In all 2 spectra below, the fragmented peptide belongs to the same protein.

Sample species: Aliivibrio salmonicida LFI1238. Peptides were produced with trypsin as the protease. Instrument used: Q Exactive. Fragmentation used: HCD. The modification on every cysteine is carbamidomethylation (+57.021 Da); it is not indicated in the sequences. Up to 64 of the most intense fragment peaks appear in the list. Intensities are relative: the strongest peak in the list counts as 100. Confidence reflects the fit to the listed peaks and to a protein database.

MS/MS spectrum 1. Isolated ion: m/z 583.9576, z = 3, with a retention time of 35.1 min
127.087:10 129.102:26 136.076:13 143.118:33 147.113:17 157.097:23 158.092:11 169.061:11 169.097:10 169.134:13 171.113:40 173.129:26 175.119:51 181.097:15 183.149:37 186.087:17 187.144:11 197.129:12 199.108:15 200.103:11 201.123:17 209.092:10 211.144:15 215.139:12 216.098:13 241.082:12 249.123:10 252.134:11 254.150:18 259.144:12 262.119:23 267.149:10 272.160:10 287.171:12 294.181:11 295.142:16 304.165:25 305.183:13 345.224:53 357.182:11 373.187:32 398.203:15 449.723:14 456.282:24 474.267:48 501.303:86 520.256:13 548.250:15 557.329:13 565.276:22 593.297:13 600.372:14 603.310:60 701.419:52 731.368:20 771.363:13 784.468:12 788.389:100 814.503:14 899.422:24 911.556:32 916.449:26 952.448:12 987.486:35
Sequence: VGFFNPTAQGQEEGLR
Confidence: almost certain, 99%
Fragment ions: 129.10 [a2], 143.12 [int GL-CO], 157.10 [b2], 158.09 [y1-NH3], 171.11 [int GL], 175.12 [y1], 181.10 [int PT-H2O], 186.09 [int QG], 199.11 [int PT], 200.10 [int AQ], 262.12 [int FN], 267.15 [int FF-CO], 295.14 [int FF], 304.17 [b3], 345.22 [y3], 357.18 [y6-H2O++], 398.20 [int PTAQ], 449.72 [y8-H2O++], 474.27 [y4], 548.25 [b5-NH3], 565.28 [b5], 593.30 [y11++], 603.31 [y5], 731.37 [y6], 771.36 [y7-NH3], 788.39 [y7], 899.42 [y8-NH3], 916.45 [y8], 987.49 [y9]

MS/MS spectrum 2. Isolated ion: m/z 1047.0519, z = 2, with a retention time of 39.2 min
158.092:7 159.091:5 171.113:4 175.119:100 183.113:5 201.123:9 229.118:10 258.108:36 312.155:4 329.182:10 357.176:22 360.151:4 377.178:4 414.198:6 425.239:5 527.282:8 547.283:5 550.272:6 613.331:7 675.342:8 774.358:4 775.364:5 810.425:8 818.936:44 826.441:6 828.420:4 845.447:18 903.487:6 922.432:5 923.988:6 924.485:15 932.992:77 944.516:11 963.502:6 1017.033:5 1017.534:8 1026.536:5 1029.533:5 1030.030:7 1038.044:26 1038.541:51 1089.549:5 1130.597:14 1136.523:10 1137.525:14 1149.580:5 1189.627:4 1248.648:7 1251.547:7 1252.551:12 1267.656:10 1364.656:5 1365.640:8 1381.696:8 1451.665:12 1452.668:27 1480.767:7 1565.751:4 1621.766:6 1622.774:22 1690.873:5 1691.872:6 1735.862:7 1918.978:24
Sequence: LDLDRVNHWVGLGAGLSDR
Confidence: almost certain, 99%
Fragment ions: 158.09 [y1-NH3], 159.09 [immonium W], 171.11 [int GL], 175.12 [y1], 201.12 [a2], 229.12 [b2], 329.18 [int AGLS], 360.15 [y3-NH3], 377.18 [y3], 547.28 [y5], 613.33 [b5], 675.34 [y7], 810.43 [y15-NH3++], 818.94 [y15++], 826.44 [b7], 828.42 [y9-NH3], 845.45 [y9], 923.99 [y17-H2O++], 924.49 [y17-NH3++], 932.99 [y17++], 944.52 [y10], 963.50 [b8], 1038.04 [prec-H2O++], 1038.54 [prec-NH3++], 1130.60 [y11], 1149.58 [b9], 1248.65 [b10], 1267.66 [y12], 1381.70 [y13], 1480.77 [y14], 1918.98 [b18]

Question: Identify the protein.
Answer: Small ribosomal subunit protein bS16 (rpsP, B6EGB9).

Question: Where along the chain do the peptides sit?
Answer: VGFFNPTAQGQEEGLR (50-65), LDLDRVNHWVGLGAGLSDR (66-84).

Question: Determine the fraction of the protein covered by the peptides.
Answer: 36% coverage, from 35 of 96 residues.